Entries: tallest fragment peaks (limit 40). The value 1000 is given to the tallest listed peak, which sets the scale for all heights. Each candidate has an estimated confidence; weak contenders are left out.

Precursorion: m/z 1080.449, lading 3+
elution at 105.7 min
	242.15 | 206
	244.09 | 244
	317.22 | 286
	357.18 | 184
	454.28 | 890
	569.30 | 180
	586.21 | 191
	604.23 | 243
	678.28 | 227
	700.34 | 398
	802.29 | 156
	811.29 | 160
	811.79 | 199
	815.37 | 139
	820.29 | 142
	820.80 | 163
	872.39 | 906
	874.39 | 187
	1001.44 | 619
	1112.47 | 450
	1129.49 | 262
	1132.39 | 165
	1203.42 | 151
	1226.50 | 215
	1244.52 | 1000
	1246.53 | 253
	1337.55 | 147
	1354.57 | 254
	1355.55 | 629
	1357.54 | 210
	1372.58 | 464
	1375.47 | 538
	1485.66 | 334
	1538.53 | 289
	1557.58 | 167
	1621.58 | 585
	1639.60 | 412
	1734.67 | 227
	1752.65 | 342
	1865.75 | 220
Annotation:
317.22 y(3) +GLK
454.28 y(4) +H
569.30 y(5) +D
700.34 y(6) +M
815.37 y(7) +D
872.39 y(8) +G
1001.44 y(9) +E
1129.49 y(10) +Q
1244.52 y(11) +D
1372.58 y(12) +Q
1485.66 y(13) +L
1112.47 y(10)-NH3
1226.50 y(11)-H2O
1354.57 y(12)-H2O
1355.55 y(12)-NH3
678.28 y(12)-NH3^2
604.23 b(5)-H2O
242.15 int LQ
244.09 int QD
357.18 int LQD
Assignment: Q(deam)EFDTMEDHAGDYTLLQDQEGDMDHGLK (45%); or QEFDTMEDHAGDYTLLQDQEGDMDHGLK selected as M+1 (35%)
Precursor neutral mass: 3238.325 Da

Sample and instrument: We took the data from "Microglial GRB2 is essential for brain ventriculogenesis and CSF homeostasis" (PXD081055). This one is from Mus musculus. Recorded for this sample: material: whole brain; genotype: microglia-specific Grb2 knockout (Cx3cr1-Cre Grb2 fl/fl); health: hydrocephalus. Digestion of the proteins employed trypsin. Instrument: Q Exactive Plus, HCD.